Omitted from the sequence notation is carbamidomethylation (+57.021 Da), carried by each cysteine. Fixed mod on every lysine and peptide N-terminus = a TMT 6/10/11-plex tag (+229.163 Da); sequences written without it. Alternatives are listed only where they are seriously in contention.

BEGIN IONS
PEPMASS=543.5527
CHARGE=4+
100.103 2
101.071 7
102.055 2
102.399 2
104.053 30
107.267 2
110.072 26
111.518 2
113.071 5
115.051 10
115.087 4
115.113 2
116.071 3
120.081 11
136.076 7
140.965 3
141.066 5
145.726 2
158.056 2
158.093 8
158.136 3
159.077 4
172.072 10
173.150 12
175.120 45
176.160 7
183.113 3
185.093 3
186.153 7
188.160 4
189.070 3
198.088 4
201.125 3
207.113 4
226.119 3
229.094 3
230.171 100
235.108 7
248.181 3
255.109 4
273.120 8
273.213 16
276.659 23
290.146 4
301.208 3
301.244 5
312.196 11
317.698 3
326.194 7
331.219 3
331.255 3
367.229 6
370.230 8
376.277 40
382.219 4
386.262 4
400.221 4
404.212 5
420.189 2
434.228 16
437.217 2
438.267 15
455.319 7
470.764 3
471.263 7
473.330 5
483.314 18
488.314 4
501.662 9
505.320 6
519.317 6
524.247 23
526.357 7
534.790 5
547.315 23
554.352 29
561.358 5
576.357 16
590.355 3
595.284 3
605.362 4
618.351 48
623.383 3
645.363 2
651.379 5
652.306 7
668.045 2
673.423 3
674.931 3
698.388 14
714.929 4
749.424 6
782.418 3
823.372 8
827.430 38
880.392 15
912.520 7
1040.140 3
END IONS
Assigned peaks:
376.277,y1 +K
505.320,y2 +E
576.357,y3 +A
301.208,b1 +A
438.267,b2 +H
698.388,b4 +LM(+15.99)
827.430,b5 +E
470.764,b6++ +I
534.790,b7++ +Q
273.213,a1
229.094,NGG internal
101.071,Q immonium
102.055,E immonium
104.053,M immonium
110.072,H immonium
230.171,whole tag
Best hit: AHLM(+15.99)EIQVNGGTVAEK
Estimated probability: 0.99
Formula: C88[13C]8H161N23[15N]2O29S
Calculated mass: 2170.1822 Da
Mass error: -0.2 ppm
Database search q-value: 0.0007
Protein's organism: Homo sapiens
Precursor neutral mass: 2170.182 Da

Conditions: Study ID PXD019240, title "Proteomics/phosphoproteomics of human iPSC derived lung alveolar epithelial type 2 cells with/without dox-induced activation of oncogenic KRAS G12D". Sample origin: Homo sapiens. Sample conditions: strain: iPSC line with NKX2-1 GFP and SFTPC tdTomato reporters; material: iPSC-derived alveolar epithelial type 2 cells; genotype: doxycycline-inducible KRAS G12D in AAVS1; extract: whole proteome; tmt mix: doxycycline vs vehicle. Proteins were digested with trypsin. Instrument for these spectra: Q Exactive HF-X. Charge deconvolution was applied to those fragments whose charge was readable.